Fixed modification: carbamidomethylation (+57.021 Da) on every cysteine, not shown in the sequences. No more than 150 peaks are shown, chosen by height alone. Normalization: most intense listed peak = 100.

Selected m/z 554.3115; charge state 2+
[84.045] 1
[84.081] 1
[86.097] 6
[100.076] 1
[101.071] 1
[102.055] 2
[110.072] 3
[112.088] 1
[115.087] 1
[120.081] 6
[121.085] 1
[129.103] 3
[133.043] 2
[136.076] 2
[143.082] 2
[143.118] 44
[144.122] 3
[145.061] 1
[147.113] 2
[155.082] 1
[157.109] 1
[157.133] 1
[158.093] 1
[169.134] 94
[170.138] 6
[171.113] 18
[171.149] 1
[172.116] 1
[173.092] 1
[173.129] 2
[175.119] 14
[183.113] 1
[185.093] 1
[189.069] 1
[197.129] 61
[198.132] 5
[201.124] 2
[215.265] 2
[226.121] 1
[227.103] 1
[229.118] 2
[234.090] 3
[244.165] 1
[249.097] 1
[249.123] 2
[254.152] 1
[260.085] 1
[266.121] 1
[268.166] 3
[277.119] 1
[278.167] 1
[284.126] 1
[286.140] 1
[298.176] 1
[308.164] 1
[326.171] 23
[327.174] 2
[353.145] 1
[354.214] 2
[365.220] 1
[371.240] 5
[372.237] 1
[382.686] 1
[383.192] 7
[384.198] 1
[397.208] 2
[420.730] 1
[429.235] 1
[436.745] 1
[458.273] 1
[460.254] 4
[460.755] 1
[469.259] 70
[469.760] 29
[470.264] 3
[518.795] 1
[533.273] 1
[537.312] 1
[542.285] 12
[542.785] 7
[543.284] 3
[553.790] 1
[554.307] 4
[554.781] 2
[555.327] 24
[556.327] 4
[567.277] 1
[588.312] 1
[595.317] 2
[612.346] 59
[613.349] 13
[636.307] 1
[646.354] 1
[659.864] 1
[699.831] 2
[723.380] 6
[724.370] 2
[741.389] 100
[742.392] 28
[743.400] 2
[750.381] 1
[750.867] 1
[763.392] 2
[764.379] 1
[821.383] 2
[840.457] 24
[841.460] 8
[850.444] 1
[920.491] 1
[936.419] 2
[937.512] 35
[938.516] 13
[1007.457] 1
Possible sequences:
  AVPVEGPSPVR (99%)
PTMs: none
Elemental formula: C49H82N14O15
Calculated mass: 1106.6084 Da
Bond coverage: 9 of 10
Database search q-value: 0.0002
Source protein: Acyl-CoA carboxylase subunit epsilon (FRAAL1211, Q0RRE7)
Species: Frankia alni
Precursor neutral mass: 1106.608 Da
Stretches of unproven order: P9-V10
Fragment assignments: 175.119 [y1], 371.240 [y3], 458.273 [y4], 278.167 [y5 2+], 612.346 [y6], 741.389 [y7], 840.457 [y8], 420.730 [y8 2+], 937.512 [y9], 469.259 [y9 2+], 518.795 [y10 2+], 171.113 [b2], 268.166 [b3], 157.109 [y1-H2O], 158.093 [y1-NH3], 354.214 [y3-NH3], 537.312 [y5-H2O], 595.317 [y6-NH3], 723.380 [y7-H2O], 920.491 [y9-NH3], 460.254 [y9-H2O 2+], 143.118 [a2], 155.082 [GP internal], 169.134 [VP-CO internal], 185.093 [PS internal], 197.129 [VP internal], 201.124 [VE-CO internal], 229.118 [VE internal], 284.126 [EGP internal], 286.140 [VEG internal], 326.171 [PVE internal], 383.192 [PVEG internal], 567.277 [PVEGPS internal], 84.045 [imm E-H2O], 102.055 [imm E], 112.088 [imm R-NH3], 144.122 [a2 isotope], 170.138 [VP-CO internal isotope], 172.116 [b2 isotope], 198.132 [VP internal isotope], 327.174 [PVE internal isotope], 384.198 [PVEG internal isotope], 460.755 [y9-H2O 2+ isotope], 469.760 [y9 2+ isotope], 470.264 [y9 2+ 2nd isotope], 613.349 [y6 isotope], 742.392 [y7 isotope], 743.400 [y7 2nd isotope], 841.460 [y8 isotope], 938.516 [y9 isotope]

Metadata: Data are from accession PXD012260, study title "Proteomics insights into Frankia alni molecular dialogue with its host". This sample is of Frankia alni ACN14a origin. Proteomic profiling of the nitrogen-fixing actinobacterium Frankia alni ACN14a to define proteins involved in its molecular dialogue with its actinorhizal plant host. The sample: strain: ACN14a. Digestion of the proteins employed trypsin. MS instrument: Q Exactive.